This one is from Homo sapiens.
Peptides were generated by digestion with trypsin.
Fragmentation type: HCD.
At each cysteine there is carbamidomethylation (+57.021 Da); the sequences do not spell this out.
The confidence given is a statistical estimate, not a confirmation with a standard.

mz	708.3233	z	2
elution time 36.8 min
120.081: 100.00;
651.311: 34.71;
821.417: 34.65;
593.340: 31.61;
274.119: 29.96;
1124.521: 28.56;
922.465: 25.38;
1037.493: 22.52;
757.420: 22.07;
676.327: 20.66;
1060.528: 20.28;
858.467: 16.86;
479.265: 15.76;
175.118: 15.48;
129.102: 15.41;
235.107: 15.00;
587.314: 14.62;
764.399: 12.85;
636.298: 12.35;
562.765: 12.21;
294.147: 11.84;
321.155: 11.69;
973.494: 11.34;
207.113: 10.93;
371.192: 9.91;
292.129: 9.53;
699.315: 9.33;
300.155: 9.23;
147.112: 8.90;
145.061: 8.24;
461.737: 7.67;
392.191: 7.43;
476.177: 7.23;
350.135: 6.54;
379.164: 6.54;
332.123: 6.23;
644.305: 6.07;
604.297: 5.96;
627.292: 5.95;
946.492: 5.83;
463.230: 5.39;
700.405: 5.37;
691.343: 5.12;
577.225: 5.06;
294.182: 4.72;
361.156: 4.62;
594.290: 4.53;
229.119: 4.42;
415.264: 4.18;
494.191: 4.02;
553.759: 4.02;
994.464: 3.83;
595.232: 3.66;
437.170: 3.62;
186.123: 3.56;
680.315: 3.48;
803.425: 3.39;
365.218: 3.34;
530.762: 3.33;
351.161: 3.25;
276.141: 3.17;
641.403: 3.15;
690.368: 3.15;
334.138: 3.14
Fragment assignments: Imm-F = 120.081, y1-H2O = 129.102, b2 = 145.061, y1 = 147.112, internal GK = 186.123, internal SF-CO = 207.113, internal SF = 235.107, b3-H2O = 274.119, b3 = 292.129, y2 = 294.147, internal FSD-H2O = 332.123, internal FSD = 350.135, b4 = 379.164, y4-CH4SO = 415.264, y9²⁺ = 461.737, b5-H2O = 476.177, y4 = 479.265, b5 = 494.191, y11-CH4SO²⁺ = 530.762, y11-H2O²⁺ = 553.759, y11²⁺ = 562.765, b6-H2O = 577.225, y6-CH4SO = 587.314, y5 = 594.290, b6 = 595.232, y12-CH4SO²⁺ = 604.297, y12-H2O²⁺ = 627.292, y12²⁺ = 636.298, y6 = 651.311, parent-CH4SO²⁺ = 676.327, parent-H2O²⁺ = 699.315, y8-CH4SO = 757.420, y7 = 764.399, y8 = 821.417, y9-CH4SO = 858.467, y9 = 922.465, y10-CH4SO = 973.494, y10 = 1037.493, y11-CH4SO = 1060.528, y11 = 1124.521
Best candidate: GSFSDTGLGDGKM[Oxidation]K
Confidence: 0.99
Modifications: oxidation on M13
Formula: C58H94N16O23S
Theoretical neutral mass: 1414.6398 Da
Precursor mass error: -5.5 ppm